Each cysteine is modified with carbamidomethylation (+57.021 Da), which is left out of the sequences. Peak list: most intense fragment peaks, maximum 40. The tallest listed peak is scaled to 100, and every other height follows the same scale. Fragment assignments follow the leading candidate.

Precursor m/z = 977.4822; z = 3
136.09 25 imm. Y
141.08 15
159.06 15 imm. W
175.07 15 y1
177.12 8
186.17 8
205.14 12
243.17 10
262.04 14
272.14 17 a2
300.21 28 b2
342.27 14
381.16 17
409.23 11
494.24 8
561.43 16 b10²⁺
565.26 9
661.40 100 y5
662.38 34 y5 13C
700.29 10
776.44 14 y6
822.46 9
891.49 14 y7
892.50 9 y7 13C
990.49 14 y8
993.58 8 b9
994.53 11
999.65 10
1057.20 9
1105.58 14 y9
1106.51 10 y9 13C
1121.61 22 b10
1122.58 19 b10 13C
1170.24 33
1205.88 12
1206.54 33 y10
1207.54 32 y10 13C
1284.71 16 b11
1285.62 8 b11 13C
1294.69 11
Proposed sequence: LWLDAGHTVQYVQNVTDVDDPLFER
How sure: 90%
Other contenders: none in contention
Modifications: none; Precursor error: +0.0 ppm; Backbone bonds with an ion: 11 of 24; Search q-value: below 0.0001; Protein's organism: Mycolicibacterium smegmatis; Measured neutral mass: 2929.425 Da; Residues the ladder does not order: L1-W2, L3-V9, V12-V15, P21-E24

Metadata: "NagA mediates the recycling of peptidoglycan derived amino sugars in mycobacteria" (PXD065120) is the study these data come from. The sample was sourced from Mycolicibacterium smegmatis. Conditions of this sample: material: whole cells; medium: Middlebrook 7H9; time: mid-exponential phase (OD600 0.8); genotype: nagA deletion mutant. Peptides were produced with trypsin as the protease. Instrument for these spectra: Orbitrap Fusion. The fragment scans are low resolution (about ±0.5 m/z).